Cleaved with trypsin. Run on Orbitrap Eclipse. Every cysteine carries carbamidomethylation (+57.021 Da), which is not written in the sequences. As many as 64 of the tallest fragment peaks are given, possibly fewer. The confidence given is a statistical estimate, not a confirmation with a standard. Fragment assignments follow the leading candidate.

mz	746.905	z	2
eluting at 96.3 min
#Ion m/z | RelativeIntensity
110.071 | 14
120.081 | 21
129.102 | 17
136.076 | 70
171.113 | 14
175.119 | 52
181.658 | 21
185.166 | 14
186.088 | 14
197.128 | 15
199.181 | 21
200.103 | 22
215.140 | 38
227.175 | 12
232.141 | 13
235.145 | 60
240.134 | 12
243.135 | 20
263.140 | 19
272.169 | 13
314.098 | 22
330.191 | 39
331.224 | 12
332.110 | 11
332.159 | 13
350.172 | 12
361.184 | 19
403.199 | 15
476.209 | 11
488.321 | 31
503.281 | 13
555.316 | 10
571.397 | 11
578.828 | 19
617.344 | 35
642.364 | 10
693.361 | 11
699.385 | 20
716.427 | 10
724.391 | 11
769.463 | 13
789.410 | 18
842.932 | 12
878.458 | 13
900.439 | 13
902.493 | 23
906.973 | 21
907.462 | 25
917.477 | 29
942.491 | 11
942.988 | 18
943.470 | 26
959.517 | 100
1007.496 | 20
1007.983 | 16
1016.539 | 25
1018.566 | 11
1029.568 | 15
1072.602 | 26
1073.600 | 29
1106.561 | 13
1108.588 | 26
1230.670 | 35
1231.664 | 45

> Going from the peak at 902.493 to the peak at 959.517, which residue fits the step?
The separation is 57.024, consistent with glycine (G) at residue mass 57.021.

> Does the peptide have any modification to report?
Nope.

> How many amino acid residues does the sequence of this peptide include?
Residues: 14.

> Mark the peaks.
y1 +R 175.12
y4 +ITV 488.32
y6 +LD 716.43
y8 +GE 902.49
y9 +G 959.52
y10 +L 1072.60
y12 +SA 1230.67
b2 +YV 263.14
b3 +S 350.17
y9-NH3 942.49
b3-H2O 332.16
b4-H2O 403.20
a2 235.15
Y immonium 136.08
y10 isotope 1073.60
y12 isotope 1231.66

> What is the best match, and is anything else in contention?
{"YVSALGGELDITVR": "99%"}
Looks chimeric with: DDTFVQTLVDEGR [z=2] - y2 232.14, b3 332.11, y3 361.18, y4 476.21, y7 789.41, y9 1016.54